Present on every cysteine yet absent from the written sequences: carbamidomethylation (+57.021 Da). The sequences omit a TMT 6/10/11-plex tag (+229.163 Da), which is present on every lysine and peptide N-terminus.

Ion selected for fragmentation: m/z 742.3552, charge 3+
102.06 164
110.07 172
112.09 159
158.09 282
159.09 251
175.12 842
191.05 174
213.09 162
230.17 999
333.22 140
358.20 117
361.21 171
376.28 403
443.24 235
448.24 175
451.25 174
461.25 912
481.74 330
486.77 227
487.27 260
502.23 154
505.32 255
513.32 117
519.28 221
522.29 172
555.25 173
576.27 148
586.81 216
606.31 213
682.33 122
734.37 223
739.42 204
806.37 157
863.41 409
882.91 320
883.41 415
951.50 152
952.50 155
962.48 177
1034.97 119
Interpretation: MSASQEVWDRTEDQSAR
P(correct): 99%
PTMs: only the fixed ones; Formula: C88[13C]4H146N27[15N]O34S; Precursor error: +2.5 ppm; Intensity explained: 68%; Cleavages seen: 12 of 16; Organism: Mus musculus; Neutral mass: 2224.044 Da
Identified fragments:
102.06 164 E immonium
110.07 172 ?
112.09 159 R-NH3 immonium
158.09 282 y1-NH3
159.09 251 W immonium
175.12 842 y1
191.05 174 ?
213.09 162 ?
230.17 999 cleaved tag
333.22 140 a1
358.20 117 ?
361.21 171 b1
376.28 403 ?
443.24 235 y4-H2O
448.24 175 b2
451.25 174 ?
461.25 912 y4
481.74 330 y8++
486.77 227 ?
487.27 260 ?
502.23 154 int. DRTE
505.32 255 ?
513.32 117 ?
519.28 221 b3
522.29 172 ?
555.25 173 ?
576.27 148 y5
586.81 216 ?
606.31 213 b4
682.33 122 ?
734.37 223 b5
739.42 204 ?
806.37 157 y7
863.41 409 b6
882.91 320 b13++
883.41 415 b13++ 13C
951.50 152 ?
952.50 155 ?
962.48 177 b7
1034.97 119 ?

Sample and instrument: Taxon: Mus musculus. Digested with trypsin. Instrument: Q Exactive, HCD.